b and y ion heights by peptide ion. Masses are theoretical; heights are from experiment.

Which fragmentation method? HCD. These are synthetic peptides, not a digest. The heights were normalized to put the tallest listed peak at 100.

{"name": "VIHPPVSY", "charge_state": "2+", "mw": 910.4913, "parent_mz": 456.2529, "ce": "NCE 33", "mzs": [182.081,213.160,224.139,269.113,272.666,322.200,350.177,350.219,365.716,368.182,447.271,465.234,544.324,643.393,730.425], "intensities": [100,2,5,64,11,8,2,34,10,2,97,38,18,14,6], "label": ["y(1)","b(2)","b(4)²⁺","y(2)","b(5)²⁺","b(6)²⁺","y(6)²⁺","b(3)","b(7)²⁺","y(3)","b(4)","y(4)","b(5)","b(6)","b(7)"]}

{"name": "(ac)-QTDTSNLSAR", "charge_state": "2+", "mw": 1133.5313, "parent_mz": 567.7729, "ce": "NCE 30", "mzs": [175.119,246.156,272.124,333.188,387.151,446.272,488.199,560.315,647.347,748.395,802.358,863.422,964.469], "intensities": [10,12,7,33,3,13,3,24,46,53,3,34,100], "label": ["y(1)","y(2)","b(2)","y(3)","b(3)","y(4)","b(4)","y(5)","y(6)","y(7)","b(7)","y(8)","y(9)"]}

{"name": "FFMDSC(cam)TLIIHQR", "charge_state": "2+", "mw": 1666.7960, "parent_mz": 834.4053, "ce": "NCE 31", "mzs": [175.119,295.144,303.178,440.236,541.212,553.320,564.303,621.817,628.244,666.405,687.337,760.871,779.489,880.536,1040.567,1127.599,1242.626,1373.666], "intensities": [43,83,37,100,7,97,13,3,3,63,20,13,43,47,50,60,60,47], "label": ["y(1)","b(2)","y(2)","y(3)","b(4)","y(4)","y(9)²⁺","y(10)²⁺","b(5)","y(5)","y(11)²⁺","y(12)²⁺","y(6)","y(7)","y(8)","y(9)","y(10)","y(11)"]}

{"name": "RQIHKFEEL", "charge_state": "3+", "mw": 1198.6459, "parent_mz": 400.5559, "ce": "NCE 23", "mzs": [132.102,268.159,285.167,332.206,398.251,401.708,405.740,470.262,534.783,663.405,665.350,802.409], "intensities": [36,6,4,7,8,2,11,27,100,4,6,2], "label": ["y(1)","b(4)²⁺","b(2)","b(5)²⁺","b(3)","y(6)²⁺","b(6)²⁺","b(7)²⁺","b(8)²⁺","b(5)","y(5)","y(6)"]}

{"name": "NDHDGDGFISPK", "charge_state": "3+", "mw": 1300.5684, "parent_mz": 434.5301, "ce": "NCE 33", "mzs": [147.113,166.102,222.644,244.166,331.198,367.136,444.282,482.163,539.184,591.350,648.372,654.211,711.233,763.398,858.301,935.447], "intensities": [60,1,5,100,77,5,45,10,4,6,8,6,26,2,7,2], "label": ["y(1)","y(3)²⁺","y(4)²⁺","y(2)","y(3)","b(3)","y(4)","b(4)","b(5)","y(5)","y(6)","b(6)","b(7)","y(7)","b(8)","y(9)"]}

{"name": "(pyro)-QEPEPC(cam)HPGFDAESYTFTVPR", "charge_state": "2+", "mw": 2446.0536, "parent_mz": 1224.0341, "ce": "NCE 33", "mzs": [175.119,272.172,338.135,371.240,467.177,472.288,564.230,619.356,720.404,724.261,793.878,861.320,862.407,883.467,942.423,958.372,970.499,990.949,1015.394,1099.542,1103.997,1162.462,1170.579,1277.489,1285.606,1348.526,1432.674,1477.569,1489.696,1564.601,1586.749,1723.807,1883.838,1980.891], "intensities": [4,21,7,5,13,5,2,5,5,2,10,29,12,3,1,1,13,35,2,4,10,3,25,7,9,2,6,3,14,1,100,5,1,1], "label": ["y(1)","y(2)","b(3)","y(3)","b(4)","y(4)","b(5)","y(5)","y(6)","b(6)","y(14)²⁺","b(7)","y(15)²⁺","y(7)","y(16)²⁺","b(8)","y(8)","y(17)²⁺","b(9)","y(9)","y(19)²⁺","b(10)","y(10)","b(11)","y(11)","b(12)","y(12)","b(13)","y(13)","b(14)","y(14)","y(15)","y(16)","y(17)"]}

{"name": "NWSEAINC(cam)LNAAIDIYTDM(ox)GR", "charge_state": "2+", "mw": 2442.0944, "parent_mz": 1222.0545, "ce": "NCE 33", "mzs": [175.119,232.140,301.130,379.176,388.162,494.203,517.204,588.241,595.250,701.325,758.314,871.398,975.399,986.425,1099.509,1170.546,1241.583,1273.563,1355.626,1468.710], "intensities": [19,17,100,42,38,16,20,61,48,27,83,42,17,80,49,50,35,7,51,22], "label": ["y(1)","y(2)","b(2)","y(3)","b(3)","y(4)","b(4)","b(5)","y(5)","b(6)","y(6)","y(7)","b(8)","y(8)","y(9)","y(10)","y(11)","b(11)","y(12)","y(13)"]}

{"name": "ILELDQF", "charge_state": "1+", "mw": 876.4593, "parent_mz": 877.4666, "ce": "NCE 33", "mzs": [166.086,227.175,294.145,356.218,409.172,469.302,522.256,584.329,712.388], "intensities": [2,91,15,100,7,10,3,13,4], "label": ["y(1)","b(2)","y(2)","b(3)","y(3)","b(4)","y(4)","b(5)","b(6)"]}

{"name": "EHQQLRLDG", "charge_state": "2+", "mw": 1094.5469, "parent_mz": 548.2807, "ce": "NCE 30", "mzs": [267.109,395.167,396.709,460.251,483.759,510.765,573.336,701.394,792.411,829.453], "intensities": [73,15,7,24,48,14,26,53,5,100], "label": ["b(2)","b(3)","b(6)²⁺","y(4)","y(8)²⁺","b(8)²⁺","y(5)","y(6)","b(6)","y(7)"]}

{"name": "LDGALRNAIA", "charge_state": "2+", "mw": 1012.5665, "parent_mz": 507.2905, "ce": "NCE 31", "mzs": [203.139,229.118,286.140,357.177,370.706,406.225,462.767,544.320,626.362,657.404,728.441,740.405,785.463,811.442,900.490,924.526], "intensities": [7,10,2,2,7,20,2,9,4,12,10,7,32,73,100,5], "label": ["y(2)","b(2)","b(3)","b(4)","b(7)²⁺","b(8)²⁺","b(9)²⁺","y(5)","b(6)","y(6)","y(7)","b(7)","y(8)","b(8)","y(9)","b(9)"]}